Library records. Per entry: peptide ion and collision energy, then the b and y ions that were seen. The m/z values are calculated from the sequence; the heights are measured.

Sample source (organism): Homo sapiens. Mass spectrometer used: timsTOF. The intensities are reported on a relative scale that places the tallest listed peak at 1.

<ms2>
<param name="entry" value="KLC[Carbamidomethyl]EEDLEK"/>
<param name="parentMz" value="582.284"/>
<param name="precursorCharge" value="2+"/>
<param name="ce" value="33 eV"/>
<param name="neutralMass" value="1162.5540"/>
<mz_array>1035.466 504.266 775.329 888.413 389.239 1017.456 922.382</mz_array>
<intensity_array>1.00 0.79 0.71 0.62 0.55 0.48 0.40</intensity_array>
<annotation>"y8" "y4" "b6" "b7" "y3" "b8" "y7"</annotation>
</ms2>

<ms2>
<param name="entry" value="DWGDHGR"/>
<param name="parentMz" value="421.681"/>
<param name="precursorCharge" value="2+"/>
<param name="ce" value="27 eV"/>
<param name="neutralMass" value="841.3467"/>
<mz_array>541.248 369.199 232.140 727.327 484.226 611.221</mz_array>
<intensity_array>1.00 0.54 0.35 0.26 0.15 0.14</intensity_array>
<annotation>"y5" "y3" "y2" "y6" "y4" "b5"</annotation>
</ms2>

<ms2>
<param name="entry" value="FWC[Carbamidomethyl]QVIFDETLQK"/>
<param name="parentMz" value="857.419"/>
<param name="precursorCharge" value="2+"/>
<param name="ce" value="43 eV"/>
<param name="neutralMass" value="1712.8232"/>
<mz_array>1220.652 993.525 275.171 334.155 618.346 1092.594 489.303 733.373 880.441 721.313 981.465 494.186 834.397 622.244 1096.492 1380.683 1566.762</mz_array>
<intensity_array>1.00 0.96 0.94 0.94 0.86 0.75 0.70 0.61 0.49 0.48 0.35 0.31 0.30 0.29 0.27 0.23 0.17</intensity_array>
<annotation>"y10" "y8" "y2" "b2" "y5" "y9" "y4" "y6" "y7" "b5" "b7" "b3" "b6" "b4" "b8" "y11" "y12"</annotation>
</ms2>

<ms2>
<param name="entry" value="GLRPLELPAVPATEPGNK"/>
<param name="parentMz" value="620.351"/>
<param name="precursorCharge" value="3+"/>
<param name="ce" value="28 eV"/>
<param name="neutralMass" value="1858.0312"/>
<mz_array>407.209 572.348 390.242 456.743 523.821 666.393 1046.636 779.477 474.287 947.567 645.320 813.410 438.769 415.230 716.357 983.516 1080.568</mz_array>
<intensity_array>1.00 0.49 0.48 0.46 0.43 0.40 0.40 0.39 0.35 0.34 0.33 0.33 0.32 0.30 0.27 0.23 0.14</intensity_array>
<annotation>"y8²⁺" "b11²⁺" "b7²⁺" "y9²⁺" "b10²⁺" "b6" "b10" "b7" "b9²⁺" "b9" "y6" "y8" "b8²⁺" "y4" "y7" "y10" "y11"</annotation>
</ms2>

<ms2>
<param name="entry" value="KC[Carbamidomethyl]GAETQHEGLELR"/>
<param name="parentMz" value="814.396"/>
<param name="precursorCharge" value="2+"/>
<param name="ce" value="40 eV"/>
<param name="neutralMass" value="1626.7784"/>
<mz_array>853.453 1340.590 981.511 546.234 587.351 716.394 775.340</mz_array>
<intensity_array>1.00 1.00 0.86 0.76 0.66 0.64 0.55</intensity_array>
<annotation>"y7" "b12" "y8" "b5" "y5" "y6" "b7"</annotation>
</ms2>

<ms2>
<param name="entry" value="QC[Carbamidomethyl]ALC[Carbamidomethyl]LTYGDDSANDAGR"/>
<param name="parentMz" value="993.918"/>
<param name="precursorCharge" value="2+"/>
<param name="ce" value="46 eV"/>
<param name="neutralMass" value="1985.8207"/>
<mz_array>1241.503 977.392 633.248 289.096 690.317 532.247 1140.455</mz_array>
<intensity_array>1.00 0.66 0.57 0.53 0.51 0.47 0.33</intensity_array>
<annotation>"y12" "y10" "b5" "b2" "y7" "y5" "y11"</annotation>
</ms2>